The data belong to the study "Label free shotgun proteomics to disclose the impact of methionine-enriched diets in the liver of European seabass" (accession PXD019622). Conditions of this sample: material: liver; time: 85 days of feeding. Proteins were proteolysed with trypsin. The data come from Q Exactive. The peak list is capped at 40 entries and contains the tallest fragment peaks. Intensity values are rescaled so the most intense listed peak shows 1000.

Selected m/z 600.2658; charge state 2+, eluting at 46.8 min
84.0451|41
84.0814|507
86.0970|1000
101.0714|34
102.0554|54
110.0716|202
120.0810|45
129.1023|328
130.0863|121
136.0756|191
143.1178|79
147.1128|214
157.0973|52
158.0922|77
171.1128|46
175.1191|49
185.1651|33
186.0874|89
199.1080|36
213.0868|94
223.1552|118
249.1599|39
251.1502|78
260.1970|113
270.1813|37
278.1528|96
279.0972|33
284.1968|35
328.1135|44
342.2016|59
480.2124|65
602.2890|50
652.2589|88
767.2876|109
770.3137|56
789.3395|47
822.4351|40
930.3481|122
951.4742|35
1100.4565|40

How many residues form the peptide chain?
The peptide has 11 residues.

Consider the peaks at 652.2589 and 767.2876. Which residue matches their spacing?
Observed difference: 115.0287. Matching residue: aspartate (D). Residue mass: 115.0269.

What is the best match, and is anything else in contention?
VGIYDGDSDMK
Assignment confidence: 0.99
Not ruled out: none in contention

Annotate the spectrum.
84.0814: imm(K-NH3) | 86.0970: imm(L/I) | 129.1023: a2 | 130.0863: y1-NH3 | 136.0756: imm(Y) | 143.1178: int GI-CO | 147.1128: y1 | 157.0973: b2 | 171.1128: int GI | 270.1813: b3 | 278.1528: y2 | 279.0972: int YD | 480.2124: y4 | 652.2589: y6 | 767.2876: y7 | 789.3395: b8-H2O | 930.3481: y8 | 1100.4565: y10

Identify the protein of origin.
Endoplasmic reticulum resident protein 27 (LOC127354596, A0A8C4F509), residues 205 to 215.

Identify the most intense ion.
The ion at m/z 86.0970 is imm(L/I), corresponding to the immonium ion of leucine or isoleucine.